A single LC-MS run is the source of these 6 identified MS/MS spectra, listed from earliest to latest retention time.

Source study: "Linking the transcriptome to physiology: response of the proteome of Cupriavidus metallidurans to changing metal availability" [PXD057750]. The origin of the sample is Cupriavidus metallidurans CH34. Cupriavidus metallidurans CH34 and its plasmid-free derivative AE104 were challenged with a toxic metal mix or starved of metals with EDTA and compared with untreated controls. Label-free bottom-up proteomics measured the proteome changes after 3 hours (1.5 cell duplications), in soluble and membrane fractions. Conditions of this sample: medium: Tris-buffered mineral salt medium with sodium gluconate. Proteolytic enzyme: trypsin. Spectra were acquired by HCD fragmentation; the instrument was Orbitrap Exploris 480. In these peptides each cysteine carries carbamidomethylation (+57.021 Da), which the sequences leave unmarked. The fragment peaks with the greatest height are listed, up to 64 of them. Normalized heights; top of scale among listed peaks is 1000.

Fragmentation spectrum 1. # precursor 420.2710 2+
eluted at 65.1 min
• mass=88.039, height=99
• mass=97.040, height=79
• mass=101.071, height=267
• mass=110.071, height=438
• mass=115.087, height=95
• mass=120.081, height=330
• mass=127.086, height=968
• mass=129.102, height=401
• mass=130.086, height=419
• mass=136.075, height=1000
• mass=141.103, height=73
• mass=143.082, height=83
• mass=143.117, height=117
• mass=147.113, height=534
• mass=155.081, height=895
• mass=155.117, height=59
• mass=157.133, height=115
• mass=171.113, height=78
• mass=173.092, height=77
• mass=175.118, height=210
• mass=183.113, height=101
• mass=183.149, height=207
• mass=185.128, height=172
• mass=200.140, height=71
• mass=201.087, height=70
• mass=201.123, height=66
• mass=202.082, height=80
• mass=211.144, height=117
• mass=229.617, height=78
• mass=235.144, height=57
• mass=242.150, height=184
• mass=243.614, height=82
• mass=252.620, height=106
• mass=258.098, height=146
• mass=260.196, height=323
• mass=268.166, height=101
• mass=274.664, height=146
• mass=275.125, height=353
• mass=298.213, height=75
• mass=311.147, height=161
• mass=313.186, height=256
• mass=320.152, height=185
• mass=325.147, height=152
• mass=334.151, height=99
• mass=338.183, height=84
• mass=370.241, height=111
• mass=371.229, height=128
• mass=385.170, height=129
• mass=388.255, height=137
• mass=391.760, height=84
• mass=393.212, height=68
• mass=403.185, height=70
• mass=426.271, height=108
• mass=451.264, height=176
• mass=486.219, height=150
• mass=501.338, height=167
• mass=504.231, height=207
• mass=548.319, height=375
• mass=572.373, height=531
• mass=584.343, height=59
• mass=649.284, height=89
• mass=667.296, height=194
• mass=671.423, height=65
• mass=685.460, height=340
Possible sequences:
1) GPLAIQLK (confident, 99%)
Calculated monoisotopic mass: 838.5276 Da
Explained peaks:
• mass=88.039, height=99 [none]
• mass=97.040, height=79 [none]
• mass=101.071, height=267 [imm Q]
• mass=110.071, height=438 [none]
• mass=115.087, height=95 [none]
• mass=120.081, height=330 [none]
• mass=127.086, height=968 [a(2)]
• mass=129.102, height=401 [y(1)-H2O]
• mass=130.086, height=419 [y(1)-NH3]
• mass=136.075, height=1000 [none]
• mass=141.103, height=73 [none]
• mass=143.082, height=83 [none]
• mass=143.117, height=117 [none]
• mass=147.113, height=534 [y(1)]
• mass=155.081, height=895 [b(2)]
• mass=155.117, height=59 [none]
• mass=157.133, height=115 [none]
• mass=171.113, height=78 [none]
• mass=173.092, height=77 [none]
• mass=175.118, height=210 [none]
• mass=183.113, height=101 [none]
• mass=183.149, height=207 [none]
• mass=185.128, height=172 [none]
• mass=200.140, height=71 [none]
• mass=201.087, height=70 [none]
• mass=201.123, height=66 [none]
• mass=202.082, height=80 [none]
• mass=211.144, height=117 [none]
• mass=229.617, height=78 [none]
• mass=235.144, height=57 [none]
• mass=242.150, height=184 [none]
• mass=243.614, height=82 [none]
• mass=252.620, height=106 [none]
• mass=258.098, height=146 [none]
• mass=260.196, height=323 [y(2)]
• mass=268.166, height=101 [b(3)]
• mass=274.664, height=146 [none]
• mass=275.125, height=353 [none]
• mass=298.213, height=75 [internal LAI]
• mass=311.147, height=161 [none]
• mass=313.186, height=256 [internal AIQ]
• mass=320.152, height=185 [none]
• mass=325.147, height=152 [none]
• mass=334.151, height=99 [none]
• mass=338.183, height=84 [none]
• mass=370.241, height=111 [y(3)-H2O]
• mass=371.229, height=128 [y(3)-NH3]
• mass=385.170, height=129 [none]
• mass=388.255, height=137 [y(3)]
• mass=391.760, height=84 [y(7)^2+]
• mass=393.212, height=68 [none]
• mass=403.185, height=70 [none]
• mass=426.271, height=108 [internal LAIQ]
• mass=451.264, height=176 [none]
• mass=486.219, height=150 [none]
• mass=501.338, height=167 [y(4)]
• mass=504.231, height=207 [none]
• mass=548.319, height=375 [none]
• mass=572.373, height=531 [y(5)]
• mass=584.343, height=59 [none]
• mass=649.284, height=89 [none]
• mass=667.296, height=194 [none]
• mass=671.423, height=65 [none]
• mass=685.460, height=340 [y(6)]

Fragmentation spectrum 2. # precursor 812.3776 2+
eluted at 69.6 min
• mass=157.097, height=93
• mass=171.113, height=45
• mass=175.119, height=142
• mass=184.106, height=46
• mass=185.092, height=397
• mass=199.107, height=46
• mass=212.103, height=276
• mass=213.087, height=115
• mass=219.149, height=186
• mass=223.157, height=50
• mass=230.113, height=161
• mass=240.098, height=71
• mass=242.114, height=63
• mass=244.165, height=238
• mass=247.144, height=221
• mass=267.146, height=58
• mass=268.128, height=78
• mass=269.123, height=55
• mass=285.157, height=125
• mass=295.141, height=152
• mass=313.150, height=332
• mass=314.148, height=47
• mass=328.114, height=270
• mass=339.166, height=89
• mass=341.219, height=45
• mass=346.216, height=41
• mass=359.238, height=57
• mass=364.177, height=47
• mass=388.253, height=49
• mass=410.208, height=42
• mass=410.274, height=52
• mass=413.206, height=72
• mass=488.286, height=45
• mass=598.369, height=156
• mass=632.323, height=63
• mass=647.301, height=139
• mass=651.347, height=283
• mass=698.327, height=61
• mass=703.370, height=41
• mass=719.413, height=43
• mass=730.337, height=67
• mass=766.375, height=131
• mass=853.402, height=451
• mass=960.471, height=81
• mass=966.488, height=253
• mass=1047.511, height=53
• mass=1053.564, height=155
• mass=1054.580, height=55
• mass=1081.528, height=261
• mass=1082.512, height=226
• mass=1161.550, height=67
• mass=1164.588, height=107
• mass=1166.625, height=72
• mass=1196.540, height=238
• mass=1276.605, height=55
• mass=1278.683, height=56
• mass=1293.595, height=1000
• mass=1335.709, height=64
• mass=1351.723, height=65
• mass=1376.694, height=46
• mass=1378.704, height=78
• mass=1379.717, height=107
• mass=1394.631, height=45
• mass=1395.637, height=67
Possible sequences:
1) AGTTPDDLSDYELAR (confident, 99%)
Calculated monoisotopic mass: 1622.7424 Da
Explained peaks:
• mass=157.097, height=93 [none]
• mass=171.113, height=45 [internal TP-CO]
• mass=175.119, height=142 [y(1)]
• mass=184.106, height=46 [none]
• mass=185.092, height=397 [internal PD-CO]
• mass=199.107, height=46 [internal TP]
• mass=212.103, height=276 [b(3)-H2O]
• mass=213.087, height=115 [internal PD]
• mass=219.149, height=186 [none]
• mass=223.157, height=50 [none]
• mass=230.113, height=161 [b(3)]
• mass=240.098, height=71 [none]
• mass=242.114, height=63 [none]
• mass=244.165, height=238 [none]
• mass=247.144, height=221 [none]
• mass=267.146, height=58 [none]
• mass=268.128, height=78 [none]
• mass=269.123, height=55 [none]
• mass=285.157, height=125 [none]
• mass=295.141, height=152 [none]
• mass=313.150, height=332 [b(4)-H2O]
• mass=314.148, height=47 [none]
• mass=328.114, height=270 [internal PDD]
• mass=339.166, height=89 [none]
• mass=341.219, height=45 [none]
• mass=346.216, height=41 [none]
• mass=359.238, height=57 [y(3)]
• mass=364.177, height=47 [none]
• mass=388.253, height=49 [none]
• mass=410.208, height=42 [b(5)-H2O]
• mass=410.274, height=52 [none]
• mass=413.206, height=72 [none]
• mass=488.286, height=45 [y(4)]
• mass=598.369, height=156 [none]
• mass=632.323, height=63 [none]
• mass=647.301, height=139 [y(11)^2+]
• mass=651.347, height=283 [y(5)]
• mass=698.327, height=61 [none]
• mass=703.370, height=41 [none]
• mass=719.413, height=43 [none]
• mass=730.337, height=67 [none]
• mass=766.375, height=131 [y(6)]
• mass=853.402, height=451 [y(7)]
• mass=960.471, height=81 [none]
• mass=966.488, height=253 [y(8)]
• mass=1047.511, height=53 [none]
• mass=1053.564, height=155 [none]
• mass=1054.580, height=55 [none]
• mass=1081.528, height=261 [y(9)]
• mass=1082.512, height=226 [none]
• mass=1161.550, height=67 [none]
• mass=1164.588, height=107 [none]
• mass=1166.625, height=72 [none]
• mass=1196.540, height=238 [y(10)]
• mass=1276.605, height=55 [none]
• mass=1278.683, height=56 [none]
• mass=1293.595, height=1000 [y(11)]
• mass=1335.709, height=64 [none]
• mass=1351.723, height=65 [none]
• mass=1376.694, height=46 [none]
• mass=1378.704, height=78 [none]
• mass=1379.717, height=107 [none]
• mass=1394.631, height=45 [y(12)]
• mass=1395.637, height=67 [y(12) iso1]

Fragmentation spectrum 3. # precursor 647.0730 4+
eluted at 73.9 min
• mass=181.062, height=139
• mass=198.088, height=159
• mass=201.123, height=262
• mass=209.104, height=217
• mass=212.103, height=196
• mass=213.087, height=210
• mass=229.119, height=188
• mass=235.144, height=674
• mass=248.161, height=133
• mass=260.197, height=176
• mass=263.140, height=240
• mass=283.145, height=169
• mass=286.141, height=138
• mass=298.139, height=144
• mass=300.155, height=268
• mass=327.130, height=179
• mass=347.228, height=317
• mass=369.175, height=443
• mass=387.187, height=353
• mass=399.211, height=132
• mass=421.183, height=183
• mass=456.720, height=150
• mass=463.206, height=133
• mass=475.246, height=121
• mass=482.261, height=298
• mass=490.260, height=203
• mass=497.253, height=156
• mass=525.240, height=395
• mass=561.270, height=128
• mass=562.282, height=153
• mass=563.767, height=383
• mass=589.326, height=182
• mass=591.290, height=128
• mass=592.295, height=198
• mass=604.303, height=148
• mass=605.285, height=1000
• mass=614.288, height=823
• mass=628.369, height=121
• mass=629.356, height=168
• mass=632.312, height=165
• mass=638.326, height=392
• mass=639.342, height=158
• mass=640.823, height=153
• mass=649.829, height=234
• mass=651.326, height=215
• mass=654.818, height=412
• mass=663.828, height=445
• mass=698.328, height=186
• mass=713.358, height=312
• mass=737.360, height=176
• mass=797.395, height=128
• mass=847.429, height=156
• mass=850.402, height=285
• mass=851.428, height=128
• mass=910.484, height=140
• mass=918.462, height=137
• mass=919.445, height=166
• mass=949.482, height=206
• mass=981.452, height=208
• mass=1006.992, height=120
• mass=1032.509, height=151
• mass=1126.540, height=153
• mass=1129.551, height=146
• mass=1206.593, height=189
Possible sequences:
1) HGAQSVAYNSIVATGPNACVLHYR (fairly confident, 90%)
Calculated monoisotopic mass: 2584.2605 Da
Explained peaks:
• mass=181.062, height=139 [none]
• mass=198.088, height=159 [none]
• mass=201.123, height=262 [none]
• mass=209.104, height=217 [none]
• mass=212.103, height=196 [none]
• mass=213.087, height=210 [none]
• mass=229.119, height=188 [none]
• mass=235.144, height=674 [none]
• mass=248.161, height=133 [none]
• mass=260.197, height=176 [none]
• mass=263.140, height=240 [none]
• mass=283.145, height=169 [y(6)^3+]
• mass=286.141, height=138 [none]
• mass=298.139, height=144 [none]
• mass=300.155, height=268 [none]
• mass=327.130, height=179 [none]
• mass=347.228, height=317 [none]
• mass=369.175, height=443 [none]
• mass=387.187, height=353 [none]
• mass=399.211, height=132 [none]
• mass=421.183, height=183 [none]
• mass=456.720, height=150 [none]
• mass=463.206, height=133 [b(5)-H2O]
• mass=475.246, height=121 [y(3)]
• mass=482.261, height=298 [none]
• mass=490.260, height=203 [none]
• mass=497.253, height=156 [none]
• mass=525.240, height=395 [none]
• mass=561.270, height=128 [none]
• mass=562.282, height=153 [b(6)-H2O]
• mass=563.767, height=383 [none]
• mass=589.326, height=182 [none]
• mass=591.290, height=128 [y(16)^3+]
• mass=592.295, height=198 [none]
• mass=604.303, height=148 [none]
• mass=605.285, height=1000 [none]
• mass=614.288, height=823 [none]
• mass=628.369, height=121 [none]
• mass=629.356, height=168 [none]
• mass=632.312, height=165 [none]
• mass=638.326, height=392 [none]
• mass=639.342, height=158 [none]
• mass=640.823, height=153 [b(13)-H2O^2+]
• mass=649.829, height=234 [b(13)^2+]
• mass=651.326, height=215 [b(7)]
• mass=654.818, height=412 [none]
• mass=663.828, height=445 [none]
• mass=698.328, height=186 [none]
• mass=713.358, height=312 [none]
• mass=737.360, height=176 [none]
• mass=797.395, height=128 [none]
• mass=847.429, height=156 [y(6)]
• mass=850.402, height=285 [none]
• mass=851.428, height=128 [none]
• mass=910.484, height=140 [none]
• mass=918.462, height=137 [y(7)]
• mass=919.445, height=166 [none]
• mass=949.482, height=206 [none]
• mass=981.452, height=208 [none]
• mass=1006.992, height=120 [none]
• mass=1032.509, height=151 [y(8)]
• mass=1126.540, height=153 [none]
• mass=1129.551, height=146 [y(9)]
• mass=1206.593, height=189 [none]

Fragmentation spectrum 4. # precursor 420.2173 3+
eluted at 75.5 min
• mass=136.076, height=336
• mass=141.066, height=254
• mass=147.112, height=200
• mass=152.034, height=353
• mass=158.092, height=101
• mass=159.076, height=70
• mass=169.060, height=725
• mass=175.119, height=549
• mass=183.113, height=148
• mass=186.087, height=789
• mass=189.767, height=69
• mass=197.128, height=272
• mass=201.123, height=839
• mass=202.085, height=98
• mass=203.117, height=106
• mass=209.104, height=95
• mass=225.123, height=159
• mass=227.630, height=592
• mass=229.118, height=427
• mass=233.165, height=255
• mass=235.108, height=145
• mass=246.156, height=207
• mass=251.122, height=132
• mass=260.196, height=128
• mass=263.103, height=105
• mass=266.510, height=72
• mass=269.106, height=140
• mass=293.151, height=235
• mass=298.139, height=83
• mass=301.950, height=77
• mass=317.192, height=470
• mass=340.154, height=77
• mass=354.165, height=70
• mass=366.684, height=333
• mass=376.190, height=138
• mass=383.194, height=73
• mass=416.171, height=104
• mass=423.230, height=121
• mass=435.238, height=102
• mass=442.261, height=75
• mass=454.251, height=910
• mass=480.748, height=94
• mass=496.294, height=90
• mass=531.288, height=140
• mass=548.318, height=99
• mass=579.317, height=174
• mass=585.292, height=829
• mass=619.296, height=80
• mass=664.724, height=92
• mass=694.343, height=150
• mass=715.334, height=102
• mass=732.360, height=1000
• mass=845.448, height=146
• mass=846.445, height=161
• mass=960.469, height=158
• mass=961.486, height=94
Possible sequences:
1) GQLDIFMHAAR (confident, 99%)
Calculated monoisotopic mass: 1257.6288 Da
Explained peaks:
• mass=136.076, height=336 [none]
• mass=141.066, height=254 [none]
• mass=147.112, height=200 [none]
• mass=152.034, height=353 [none]
• mass=158.092, height=101 [a(2)]
• mass=159.076, height=70 [none]
• mass=169.060, height=725 [b(2)-NH3]
• mass=175.119, height=549 [y(1)]
• mass=183.113, height=148 [none]
• mass=186.087, height=789 [b(2)]
• mass=189.767, height=69 [none]
• mass=197.128, height=272 [none]
• mass=201.123, height=839 [internal LD-CO]
• mass=202.085, height=98 [none]
• mass=203.117, height=106 [none]
• mass=209.104, height=95 [internal HA]
• mass=225.123, height=159 [none]
• mass=227.630, height=592 [y(4)^2+]
• mass=229.118, height=427 [internal LD]
• mass=233.165, height=255 [none]
• mass=235.108, height=145 [none]
• mass=246.156, height=207 [y(2)]
• mass=251.122, height=132 [none]
• mass=260.196, height=128 [none]
• mass=263.103, height=105 [none]
• mass=266.510, height=72 [none]
• mass=269.106, height=140 [internal MH]
• mass=293.151, height=235 [y(5)^2+]
• mass=298.139, height=83 [none]
• mass=301.950, height=77 [none]
• mass=317.192, height=470 [y(3)]
• mass=340.154, height=77 [none]
• mass=354.165, height=70 [none]
• mass=366.684, height=333 [y(6)^2+]
• mass=376.190, height=138 [internal DIF]
• mass=383.194, height=73 [none]
• mass=416.171, height=104 [none]
• mass=423.230, height=121 [y(7)^2+]
• mass=435.238, height=102 [none]
• mass=442.261, height=75 [none]
• mass=454.251, height=910 [y(4)]
• mass=480.748, height=94 [none]
• mass=496.294, height=90 [none]
• mass=531.288, height=140 [none]
• mass=548.318, height=99 [none]
• mass=579.317, height=174 [none]
• mass=585.292, height=829 [y(5)]
• mass=619.296, height=80 [none]
• mass=664.724, height=92 [none]
• mass=694.343, height=150 [none]
• mass=715.334, height=102 [y(6)-NH3]
• mass=732.360, height=1000 [y(6)]
• mass=845.448, height=146 [y(7)]
• mass=846.445, height=161 [none]
• mass=960.469, height=158 [y(8)]
• mass=961.486, height=94 [none]

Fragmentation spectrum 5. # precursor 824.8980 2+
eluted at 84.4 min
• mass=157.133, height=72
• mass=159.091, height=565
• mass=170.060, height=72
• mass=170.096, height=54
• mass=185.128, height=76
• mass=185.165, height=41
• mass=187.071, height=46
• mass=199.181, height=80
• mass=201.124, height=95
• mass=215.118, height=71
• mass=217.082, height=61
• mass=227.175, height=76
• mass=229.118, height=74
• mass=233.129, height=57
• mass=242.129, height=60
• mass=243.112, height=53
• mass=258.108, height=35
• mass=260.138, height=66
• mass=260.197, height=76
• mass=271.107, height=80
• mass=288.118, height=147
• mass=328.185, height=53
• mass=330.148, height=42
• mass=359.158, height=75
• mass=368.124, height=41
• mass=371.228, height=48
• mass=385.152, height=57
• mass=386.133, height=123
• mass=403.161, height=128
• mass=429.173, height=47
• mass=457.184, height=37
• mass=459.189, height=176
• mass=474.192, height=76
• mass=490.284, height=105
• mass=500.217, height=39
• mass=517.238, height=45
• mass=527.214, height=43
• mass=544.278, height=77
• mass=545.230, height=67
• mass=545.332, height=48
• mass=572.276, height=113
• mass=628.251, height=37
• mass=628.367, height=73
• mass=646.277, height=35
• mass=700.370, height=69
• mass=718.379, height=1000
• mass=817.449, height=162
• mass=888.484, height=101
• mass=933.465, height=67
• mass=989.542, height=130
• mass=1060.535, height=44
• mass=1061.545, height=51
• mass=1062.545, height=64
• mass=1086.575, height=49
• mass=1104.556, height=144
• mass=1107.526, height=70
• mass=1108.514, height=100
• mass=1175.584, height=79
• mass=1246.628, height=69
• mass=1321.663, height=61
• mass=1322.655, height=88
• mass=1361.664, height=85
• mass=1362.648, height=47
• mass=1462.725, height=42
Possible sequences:
1) WTDAADTAVPMTELK (confident, 99%)
Calculated monoisotopic mass: 1647.7814 Da
Explained peaks:
• mass=157.133, height=72 [none]
• mass=159.091, height=565 [imm W]
• mass=170.060, height=72 [none]
• mass=170.096, height=54 [none]
• mass=185.128, height=76 [none]
• mass=185.165, height=41 [none]
• mass=187.071, height=46 [internal DA]
• mass=199.181, height=80 [none]
• mass=201.124, height=95 [none]
• mass=215.118, height=71 [none]
• mass=217.082, height=61 [internal TD]
• mass=227.175, height=76 [none]
• mass=229.118, height=74 [none]
• mass=233.129, height=57 [none]
• mass=242.129, height=60 [none]
• mass=243.112, height=53 [none]
• mass=258.108, height=35 [internal DAA]
• mass=260.138, height=66 [a(2)]
• mass=260.197, height=76 [y(2)]
• mass=271.107, height=80 [none]
• mass=288.118, height=147 [internal TDA]
• mass=328.185, height=53 [none]
• mass=330.148, height=42 [internal PMT]
• mass=359.158, height=75 [internal TDAA]
• mass=368.124, height=41 [none]
• mass=371.228, height=48 [y(3)-H2O]
• mass=385.152, height=57 [b(3)-H2O]
• mass=386.133, height=123 [none]
• mass=403.161, height=128 [b(3)]
• mass=429.173, height=47 [none]
• mass=457.184, height=37 [none]
• mass=459.189, height=176 [internal PMTE]
• mass=474.192, height=76 [b(4)]
• mass=490.284, height=105 [y(4)]
• mass=500.217, height=39 [none]
• mass=517.238, height=45 [a(5)]
• mass=527.214, height=43 [none]
• mass=544.278, height=77 [y(10)-NH3^2+]
• mass=545.230, height=67 [b(5)]
• mass=545.332, height=48 [none]
• mass=572.276, height=113 [internal PMTEL]
• mass=628.251, height=37 [none]
• mass=628.367, height=73 [none]
• mass=646.277, height=35 [none]
• mass=700.370, height=69 [y(6)-H2O]
• mass=718.379, height=1000 [y(6)]
• mass=817.449, height=162 [y(7)]
• mass=888.484, height=101 [y(8)]
• mass=933.465, height=67 [none]
• mass=989.542, height=130 [y(9)]
• mass=1060.535, height=44 [none]
• mass=1061.545, height=51 [none]
• mass=1062.545, height=64 [none]
• mass=1086.575, height=49 [none]
• mass=1104.556, height=144 [y(10)]
• mass=1107.526, height=70 [none]
• mass=1108.514, height=100 [none]
• mass=1175.584, height=79 [y(11)]
• mass=1246.628, height=69 [y(12)]
• mass=1321.663, height=61 [none]
• mass=1322.655, height=88 [none]
• mass=1361.664, height=85 [y(13)]
• mass=1362.648, height=47 [none]
• mass=1462.725, height=42 [y(14)]

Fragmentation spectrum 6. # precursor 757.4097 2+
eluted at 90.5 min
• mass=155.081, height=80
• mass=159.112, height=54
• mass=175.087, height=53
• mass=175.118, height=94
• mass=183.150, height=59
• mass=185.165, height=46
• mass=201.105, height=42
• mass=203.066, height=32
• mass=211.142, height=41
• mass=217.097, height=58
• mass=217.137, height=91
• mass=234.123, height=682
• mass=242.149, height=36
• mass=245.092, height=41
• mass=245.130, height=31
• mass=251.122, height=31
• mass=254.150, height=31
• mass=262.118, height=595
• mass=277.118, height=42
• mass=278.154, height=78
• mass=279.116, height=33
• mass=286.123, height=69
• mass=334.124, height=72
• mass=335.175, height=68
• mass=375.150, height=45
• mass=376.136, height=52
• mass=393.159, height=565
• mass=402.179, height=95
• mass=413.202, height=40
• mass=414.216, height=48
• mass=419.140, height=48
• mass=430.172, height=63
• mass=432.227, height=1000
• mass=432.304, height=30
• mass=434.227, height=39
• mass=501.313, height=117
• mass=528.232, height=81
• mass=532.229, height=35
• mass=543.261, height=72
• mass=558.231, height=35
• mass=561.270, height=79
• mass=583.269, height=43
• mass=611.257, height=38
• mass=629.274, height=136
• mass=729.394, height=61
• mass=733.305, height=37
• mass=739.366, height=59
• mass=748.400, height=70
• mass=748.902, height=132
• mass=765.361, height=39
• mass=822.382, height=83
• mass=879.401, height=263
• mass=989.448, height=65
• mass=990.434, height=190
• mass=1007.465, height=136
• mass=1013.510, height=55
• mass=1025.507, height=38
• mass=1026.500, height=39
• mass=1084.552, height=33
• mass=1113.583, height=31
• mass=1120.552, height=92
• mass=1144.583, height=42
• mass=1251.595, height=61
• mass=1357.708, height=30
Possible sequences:
1) RPFPSELADALAAR (fairly confident, 90%)
Calculated monoisotopic mass: 1512.8049 Da
Explained peaks:
• mass=155.081, height=80 [none]
• mass=159.112, height=54 [none]
• mass=175.087, height=53 [none]
• mass=175.118, height=94 [y(1)]
• mass=183.150, height=59 [none]
• mass=185.165, height=46 [none]
• mass=201.105, height=42 [none]
• mass=203.066, height=32 [none]
• mass=211.142, height=41 [none]
• mass=217.097, height=58 [none]
• mass=217.137, height=91 [none]
• mass=234.123, height=682 [none]
• mass=242.149, height=36 [none]
• mass=245.092, height=41 [none]
• mass=245.130, height=31 [none]
• mass=251.122, height=31 [none]
• mass=254.150, height=31 [none]
• mass=262.118, height=595 [none]
• mass=277.118, height=42 [none]
• mass=278.154, height=78 [none]
• mass=279.116, height=33 [none]
• mass=286.123, height=69 [none]
• mass=334.124, height=72 [none]
• mass=335.175, height=68 [none]
• mass=375.150, height=45 [none]
• mass=376.136, height=52 [none]
• mass=393.159, height=565 [none]
• mass=402.179, height=95 [none]
• mass=413.202, height=40 [none]
• mass=414.216, height=48 [b(7)^2+]
• mass=419.140, height=48 [none]
• mass=430.172, height=63 [none]
• mass=432.227, height=1000 [none]
• mass=432.304, height=30 [none]
• mass=434.227, height=39 [none]
• mass=501.313, height=117 [y(5)]
• mass=528.232, height=81 [none]
• mass=532.229, height=35 [none]
• mass=543.261, height=72 [none]
• mass=558.231, height=35 [none]
• mass=561.270, height=79 [none]
• mass=583.269, height=43 [none]
• mass=611.257, height=38 [none]
• mass=629.274, height=136 [none]
• mass=729.394, height=61 [none]
• mass=733.305, height=37 [none]
• mass=739.366, height=59 [none]
• mass=748.400, height=70 [precursor-H2O^2+]
• mass=748.902, height=132 [precursor-NH3^2+]
• mass=765.361, height=39 [none]
• mass=822.382, height=83 [none]
• mass=879.401, height=263 [none]
• mass=989.448, height=65 [none]
• mass=990.434, height=190 [none]
• mass=1007.465, height=136 [none]
• mass=1013.510, height=55 [b(9)]
• mass=1025.507, height=38 [none]
• mass=1026.500, height=39 [none]
• mass=1084.552, height=33 [b(10)]
• mass=1113.583, height=31 [y(11)]
• mass=1120.552, height=92 [none]
• mass=1144.583, height=42 [none]
• mass=1251.595, height=61 [none]
• mass=1357.708, height=30 [y(13)]
Likely also present: NFMIQGGGFEPGMK, charge 2, m/z 756.85; its peaks: b(2) 262.118, y(2) 278.154, y(3) 335.175, b(3) 393.159, y(4) 432.227, y(5) 561.270, y(7) 765.361, y(8) 822.382, y(9) 879.401, y(10) 1007.465